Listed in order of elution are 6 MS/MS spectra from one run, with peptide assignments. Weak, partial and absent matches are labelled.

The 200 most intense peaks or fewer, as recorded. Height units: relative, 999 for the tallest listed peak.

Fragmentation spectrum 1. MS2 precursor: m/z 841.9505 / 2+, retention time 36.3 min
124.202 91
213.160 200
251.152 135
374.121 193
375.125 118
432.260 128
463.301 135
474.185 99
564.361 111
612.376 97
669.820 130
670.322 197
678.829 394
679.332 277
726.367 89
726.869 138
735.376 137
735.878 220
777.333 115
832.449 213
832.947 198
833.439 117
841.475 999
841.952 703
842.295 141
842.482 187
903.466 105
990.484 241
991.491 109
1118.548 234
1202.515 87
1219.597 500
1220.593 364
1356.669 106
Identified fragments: 432.260 y4 | 903.466 y9 | 990.484 y10 | 1118.548 y11 | 1219.597 y12 | 1356.669 y13 | 678.829 y13(2+) | 735.376 y14(2+) | 213.160 b2 | 463.301 b4 | 564.361 b5 | 669.820 y13-H2O(2+) | 670.322 y13-NH3(2+) | 726.367 y14-H2O(2+) | 726.869 y14-NH3(2+) | 832.449 parent-H2O(2+) | 251.152 internal LH | 679.332 y13(2+)+i | 735.878 y14(2+)+i | 832.947 parent-H2O(2+)+i | 991.491 y10+i | 1220.593 y12+i
Suggested sequence: LVLHTQSGVAEDVSAR picked at isotope +1
Assignment confidence: 0.90
Alternative assignments: none
Modifications: none
Share of listed intensity explained: 60%
Backbone bonds with an ion: 7 of 15
Organism: Aspergillus oryzae

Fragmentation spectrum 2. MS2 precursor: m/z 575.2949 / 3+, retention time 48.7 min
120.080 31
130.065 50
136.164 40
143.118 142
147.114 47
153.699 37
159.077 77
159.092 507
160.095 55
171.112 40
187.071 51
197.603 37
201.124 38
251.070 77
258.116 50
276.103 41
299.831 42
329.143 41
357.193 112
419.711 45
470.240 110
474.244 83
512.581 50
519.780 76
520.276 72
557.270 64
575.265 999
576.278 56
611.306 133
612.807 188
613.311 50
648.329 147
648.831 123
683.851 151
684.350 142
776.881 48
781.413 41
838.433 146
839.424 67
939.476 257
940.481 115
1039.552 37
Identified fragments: 474.244 y4 | 611.306 y5 | 781.413 y7 | 838.433 y8 | 419.711 y8(2+) | 939.476 y9 | 470.240 y9(2+) | 519.780 y10(2+) | 612.807 y12(2+) | 648.329 y13(2+) | 683.851 y14(2+) | 776.881 y15(2+) | 171.112 b2 | 357.193 b3 | 143.118 a2 | 159.077 internal TG | 187.071 internal GE | 201.124 internal VT | 159.092 immonium W | 160.095 immonium W+i | 613.311 y12(2+)+i | 648.831 y13(2+)+i | 684.350 y14(2+)+i | 940.481 y9+i
Suggested sequence: GLWAAGEVTGGLHGQNR picked at isotope +1
Assignment confidence: 0.99
Alternative assignments: none
Modifications: none
Share of listed intensity explained: 61%
Backbone bonds with an ion: 10 of 16
Organism: Aspergillus oryzae

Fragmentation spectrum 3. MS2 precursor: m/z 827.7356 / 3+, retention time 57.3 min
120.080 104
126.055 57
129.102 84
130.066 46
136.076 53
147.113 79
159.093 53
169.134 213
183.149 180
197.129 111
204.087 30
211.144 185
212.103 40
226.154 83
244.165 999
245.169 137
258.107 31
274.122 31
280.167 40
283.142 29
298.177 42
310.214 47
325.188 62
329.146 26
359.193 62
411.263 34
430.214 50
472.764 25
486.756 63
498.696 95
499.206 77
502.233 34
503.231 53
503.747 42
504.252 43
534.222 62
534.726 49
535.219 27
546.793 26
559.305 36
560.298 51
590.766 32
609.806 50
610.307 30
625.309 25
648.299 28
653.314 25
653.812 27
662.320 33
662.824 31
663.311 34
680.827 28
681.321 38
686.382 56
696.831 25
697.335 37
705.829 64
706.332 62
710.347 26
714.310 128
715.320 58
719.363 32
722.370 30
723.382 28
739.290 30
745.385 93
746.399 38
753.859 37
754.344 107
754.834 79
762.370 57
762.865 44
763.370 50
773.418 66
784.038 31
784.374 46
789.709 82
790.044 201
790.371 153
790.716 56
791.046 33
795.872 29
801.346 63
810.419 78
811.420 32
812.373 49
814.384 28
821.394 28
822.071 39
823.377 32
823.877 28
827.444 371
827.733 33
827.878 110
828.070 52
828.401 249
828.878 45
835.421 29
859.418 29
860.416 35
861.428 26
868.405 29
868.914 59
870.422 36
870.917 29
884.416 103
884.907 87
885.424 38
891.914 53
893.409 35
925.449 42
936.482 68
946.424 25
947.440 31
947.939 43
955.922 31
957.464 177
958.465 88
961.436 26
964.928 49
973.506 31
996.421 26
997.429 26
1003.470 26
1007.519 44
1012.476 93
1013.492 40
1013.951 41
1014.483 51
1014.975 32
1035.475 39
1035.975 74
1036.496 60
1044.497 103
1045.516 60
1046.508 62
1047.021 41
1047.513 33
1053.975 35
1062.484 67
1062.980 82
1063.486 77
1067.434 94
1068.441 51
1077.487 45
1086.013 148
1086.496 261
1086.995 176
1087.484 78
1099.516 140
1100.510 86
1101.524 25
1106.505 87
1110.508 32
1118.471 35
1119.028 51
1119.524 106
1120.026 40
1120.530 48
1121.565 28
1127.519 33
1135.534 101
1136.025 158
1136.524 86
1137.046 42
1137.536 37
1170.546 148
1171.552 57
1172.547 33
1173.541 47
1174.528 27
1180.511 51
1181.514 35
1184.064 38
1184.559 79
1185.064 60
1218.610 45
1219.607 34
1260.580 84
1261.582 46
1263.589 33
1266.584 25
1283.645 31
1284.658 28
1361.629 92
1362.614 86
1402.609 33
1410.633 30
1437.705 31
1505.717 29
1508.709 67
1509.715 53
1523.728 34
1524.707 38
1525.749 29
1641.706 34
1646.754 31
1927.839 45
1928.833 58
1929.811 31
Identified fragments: 147.113 y1 | 244.165 y2 | 359.193 y3 | 559.305 y5 | 745.385 y6 | 860.416 y7 | 957.464 y8 | 1044.497 y9 | 1173.541 y10 | 1260.580 y11 | 1361.629 y12 | 681.321 y12(2+) | 1508.709 y13 | 823.377 y14(2+) | 891.914 y15(2+) | 1035.475 y17(2+) | 1086.013 y18(2+) | 1135.534 y19(2+) | 1184.064 y20(2+) | 789.709 y20(3+) | 211.144 b2 | 310.214 b3 | 411.263 b4 | 486.756 b8(2+) | 560.298 b9(2+) | 1523.728 b13 | 762.370 b13(2+) | 868.405 b15(2+) | 961.436 b16(2+) | 1119.028 b19(2+) | 129.102 y1-H2O | 226.154 y2-H2O | 814.384 y14-H2O(2+) | 1077.487 y18-NH3(2+) | 1505.717 b13-H2O | 859.418 b15-H2O(2+) | 183.149 a2 | 821.394 parent-H2O(3+) | 280.167 internal PVT-H2O | 298.177 internal PVT | 502.233 internal DWTV | 714.310 internal PDWTVD | 722.370 internal PVTWTH | 120.080 immonium F | 159.093 immonium W | 245.169 y2+i | 790.044 y20(3+)+i | 823.877 y14(2+)+i | 868.914 b15(2+)+i | 958.465 y8+i | 1035.975 y17(2+)+i | 1119.524 b19(2+)+i | 1120.026 b19(2+)+2i | 1120.530 b19(2+)+3i | 1184.559 y20(2+)+i | 1185.064 y20(2+)+2i | 1261.582 y11+i | 1509.715 y13+i
Suggested sequence: LPVTWTHHFTSESPDWTVDPK picked at isotope +1
Assignment confidence: 0.99
Alternative assignments: none
Modifications: none
Share of listed intensity explained: 38%
Backbone bonds with an ion: 18 of 20
Organism: Aspergillus oryzae

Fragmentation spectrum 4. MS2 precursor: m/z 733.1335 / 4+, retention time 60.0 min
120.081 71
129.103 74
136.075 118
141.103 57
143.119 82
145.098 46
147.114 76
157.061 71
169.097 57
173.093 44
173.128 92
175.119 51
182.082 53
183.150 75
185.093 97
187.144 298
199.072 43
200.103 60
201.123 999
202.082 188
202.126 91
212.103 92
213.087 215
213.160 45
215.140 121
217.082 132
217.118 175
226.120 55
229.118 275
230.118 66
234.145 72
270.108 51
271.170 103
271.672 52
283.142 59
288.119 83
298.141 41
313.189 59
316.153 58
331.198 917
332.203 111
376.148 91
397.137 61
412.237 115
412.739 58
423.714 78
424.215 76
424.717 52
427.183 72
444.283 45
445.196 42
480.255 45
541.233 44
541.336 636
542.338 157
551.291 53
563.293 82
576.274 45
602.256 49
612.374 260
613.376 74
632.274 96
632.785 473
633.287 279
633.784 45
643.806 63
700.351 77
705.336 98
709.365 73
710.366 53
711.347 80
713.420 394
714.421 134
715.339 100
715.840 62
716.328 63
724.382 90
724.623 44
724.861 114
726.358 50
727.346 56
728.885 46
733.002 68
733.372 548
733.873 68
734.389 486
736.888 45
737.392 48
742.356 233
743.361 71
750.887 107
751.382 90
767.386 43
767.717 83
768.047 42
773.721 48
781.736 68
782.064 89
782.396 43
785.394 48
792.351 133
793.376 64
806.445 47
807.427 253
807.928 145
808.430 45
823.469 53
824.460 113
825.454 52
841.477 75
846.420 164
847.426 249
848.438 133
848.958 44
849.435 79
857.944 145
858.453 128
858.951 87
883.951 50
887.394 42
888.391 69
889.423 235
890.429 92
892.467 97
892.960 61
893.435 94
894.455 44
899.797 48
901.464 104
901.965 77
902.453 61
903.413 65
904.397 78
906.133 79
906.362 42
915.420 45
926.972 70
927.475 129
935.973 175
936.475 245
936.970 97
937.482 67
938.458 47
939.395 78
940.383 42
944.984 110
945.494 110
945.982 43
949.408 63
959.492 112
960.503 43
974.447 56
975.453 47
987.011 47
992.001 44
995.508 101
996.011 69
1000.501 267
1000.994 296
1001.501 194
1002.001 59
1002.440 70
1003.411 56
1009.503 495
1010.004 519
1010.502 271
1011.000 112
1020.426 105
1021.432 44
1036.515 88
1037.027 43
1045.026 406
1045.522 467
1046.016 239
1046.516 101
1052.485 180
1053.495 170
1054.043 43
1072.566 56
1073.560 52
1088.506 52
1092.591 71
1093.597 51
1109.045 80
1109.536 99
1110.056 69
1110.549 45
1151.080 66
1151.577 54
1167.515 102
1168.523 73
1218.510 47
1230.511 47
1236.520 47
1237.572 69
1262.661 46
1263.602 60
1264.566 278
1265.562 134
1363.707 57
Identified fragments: 147.114 y1 | 234.145 y2 | 331.198 y3 | 444.283 y4 | 541.336 y5 | 271.170 y5(2+) | 612.374 y6 | 713.420 y7 | 841.477 y8 | 215.140 b2 | 959.492 b8 | 480.255 b8(2+) | 1072.566 b9 | 1262.661 b10 | 1363.707 b11 | 750.887 b12(2+) | 807.427 b13(2+) | 857.944 b14(2+) | 901.464 b15(2+) | 944.984 b16(2+) | 1009.503 b17(2+) | 1045.026 b18(2+) | 1109.045 b19(2+) | 129.103 y1-H2O | 217.118 y2-NH3 | 313.189 y3-H2O | 823.469 y8-H2O | 824.460 y8-NH3 | 412.237 y8-H2O(2+) | 848.958 b14-H2O(2+) | 892.467 b15-H2O(2+) | 935.973 b16-H2O(2+) | 936.475 b16-NH3(2+) | 1000.501 b17-H2O(2+) | 1036.515 b18-NH3(2+) | 1151.080 b20-NH3(2+) | 187.144 a2 | 728.885 parent-NH3(4+) | 141.103 internal AP-CO | 145.098 internal TA-CO | 169.097 internal AP | 173.093 internal TA | 185.093 internal PS | 199.072 internal SE-H2O | 200.103 internal AQ | 212.103 internal PN | 217.082 internal SE | 270.108 internal SEA-H2O | 288.119 internal SEA | 120.081 immonium F | 271.672 y5(2+)+i | 332.203 y3+i | 412.739 y8-H2O(2+)+i | 542.338 y5+i | 613.376 y6+i | 714.421 y7+i | 807.928 b13(2+)+i | 808.430 b13(2+)+2i | 858.453 b14(2+)+i | 858.951 b14(2+)+2i | 901.965 b15(2+)+i | 936.970 b16-NH3(2+)+i | 945.494 b16(2+)+i | 960.503 b8+i | 1000.994 b17-H2O(2+)+i | 1001.501 b17-H2O(2+)+2i | 1002.001 b17-H2O(2+)+3i | 1010.004 b17(2+)+i | 1010.502 b17(2+)+2i | 1011.000 b17(2+)+3i | 1045.522 b18(2+)+i | 1046.016 b18(2+)+2i | 1046.516 b18(2+)+3i | 1073.560 b9+i | 1151.577 b20-NH3(2+)+i
Suggested sequence: TLFRPNTELW[+3.9949]THLTSSEAQTAPLPSK
Assignment confidence: 0.80
Alternative assignments: none

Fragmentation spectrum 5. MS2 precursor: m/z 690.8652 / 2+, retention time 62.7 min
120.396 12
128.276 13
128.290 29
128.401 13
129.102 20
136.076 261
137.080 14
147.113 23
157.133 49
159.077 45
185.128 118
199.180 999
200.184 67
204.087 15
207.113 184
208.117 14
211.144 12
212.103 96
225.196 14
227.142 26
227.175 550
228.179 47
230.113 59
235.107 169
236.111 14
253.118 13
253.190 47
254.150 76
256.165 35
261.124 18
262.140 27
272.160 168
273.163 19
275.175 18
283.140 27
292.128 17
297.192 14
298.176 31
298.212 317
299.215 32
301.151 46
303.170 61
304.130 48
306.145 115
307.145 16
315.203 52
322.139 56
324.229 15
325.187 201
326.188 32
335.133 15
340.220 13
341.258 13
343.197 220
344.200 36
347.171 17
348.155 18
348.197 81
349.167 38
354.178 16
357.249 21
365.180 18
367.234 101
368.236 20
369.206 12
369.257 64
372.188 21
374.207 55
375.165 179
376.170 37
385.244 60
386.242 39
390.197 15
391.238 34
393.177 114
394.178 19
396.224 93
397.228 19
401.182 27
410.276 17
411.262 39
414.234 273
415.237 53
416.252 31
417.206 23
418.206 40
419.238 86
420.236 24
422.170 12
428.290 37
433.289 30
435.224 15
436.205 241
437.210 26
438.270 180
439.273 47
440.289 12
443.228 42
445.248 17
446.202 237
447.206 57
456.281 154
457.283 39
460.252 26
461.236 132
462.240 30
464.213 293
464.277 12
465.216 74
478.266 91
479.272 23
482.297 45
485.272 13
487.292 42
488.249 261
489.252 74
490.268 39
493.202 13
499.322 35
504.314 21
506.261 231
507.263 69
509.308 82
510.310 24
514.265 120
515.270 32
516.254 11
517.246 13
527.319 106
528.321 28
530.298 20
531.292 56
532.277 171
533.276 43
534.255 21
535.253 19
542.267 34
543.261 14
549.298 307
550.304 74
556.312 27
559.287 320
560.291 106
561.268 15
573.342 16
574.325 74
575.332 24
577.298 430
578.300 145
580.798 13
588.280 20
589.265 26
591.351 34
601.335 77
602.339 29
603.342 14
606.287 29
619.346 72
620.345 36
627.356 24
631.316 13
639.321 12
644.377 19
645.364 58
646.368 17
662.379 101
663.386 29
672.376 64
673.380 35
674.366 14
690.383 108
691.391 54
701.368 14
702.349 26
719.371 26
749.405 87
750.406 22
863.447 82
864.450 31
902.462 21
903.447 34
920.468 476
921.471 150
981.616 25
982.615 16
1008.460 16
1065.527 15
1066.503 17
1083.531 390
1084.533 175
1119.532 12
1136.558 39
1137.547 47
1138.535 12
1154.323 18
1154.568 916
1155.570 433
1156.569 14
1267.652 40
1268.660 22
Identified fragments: 147.113 y1 | 262.140 y2 | 436.205 y4 | 749.405 y7 | 863.447 y8 | 920.468 y9 | 1083.531 y10 | 542.267 y10(2+) | 1154.568 y11 | 1267.652 y12 | 227.175 b2 | 298.212 b3 | 719.371 b7 | 129.102 y1-H2O | 902.462 y9-H2O | 903.447 y9-NH3 | 1065.527 y10-H2O | 1066.503 y10-NH3 | 1136.558 y11-H2O | 1137.547 y11-NH3 | 701.368 b7-H2O | 702.349 b7-NH3 | 199.180 a2 | 157.133 internal IA-CO | 185.128 internal IA | 207.113 internal AY-CO | 235.107 internal AY | 292.128 internal AYG | 335.133 internal YGN | 372.188 internal GNSL | 136.076 immonium Y | 137.080 immonium Y+i | 200.184 a2+i | 208.117 internal AY-CO+i | 228.179 b2+i | 236.111 internal AY+i | 299.215 b3+i | 437.210 y4+i | 750.406 y7+i | 864.450 y8+i | 921.471 y9+i | 1084.533 y10+i | 1155.570 y11+i | 1156.569 y11+2i | 1268.660 y12+i
Suggested sequence: LIAYGNSLISSDK
Assignment confidence: 0.90
Alternative assignments: none
Modifications: none
Precursor mass error: -10.0 ppm
Share of listed intensity explained: 41%
Backbone bonds with an ion: 10 of 12
Organism: Aspergillus oryzae

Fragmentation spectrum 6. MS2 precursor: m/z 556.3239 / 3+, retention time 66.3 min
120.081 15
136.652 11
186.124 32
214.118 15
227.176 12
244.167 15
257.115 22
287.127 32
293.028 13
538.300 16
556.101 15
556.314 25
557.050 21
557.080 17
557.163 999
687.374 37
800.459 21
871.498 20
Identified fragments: 244.167 y2 | 687.374 y6 | 800.459 y7 | 871.498 y8 | 214.118 b2 | 186.124 a2 | 227.176 internal II
Suggested sequence: NVIIQNIAITDINPK picked at isotope +1
Assignment confidence: 0.90
Alternative assignments: none
Modifications: none
Share of listed intensity explained: 11%
Backbone bonds with an ion: 5 of 14
Organism: Aspergillus oryzae

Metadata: Organisms in this study: Lathyrus oleraceus and Aspergillus oryzae RIB40. The study asks how spore inoculum size affects solid-state fermentation of whole yellow pea by Aspergillus oryzae, grown for 7 days. Aqueous extracts of colonized peas from different inoculum sizes were compared by secretome proteomics, alongside enzyme assays, colonization, biomass loss and sporulation. Experimental condition: material: aqueous extract of colonized pea; time: 7 days; medium: whole yellow pea (solid-state fermentation). The proteins underwent trypsin digestion. Acquisition was done on Orbitrap Exploris 480.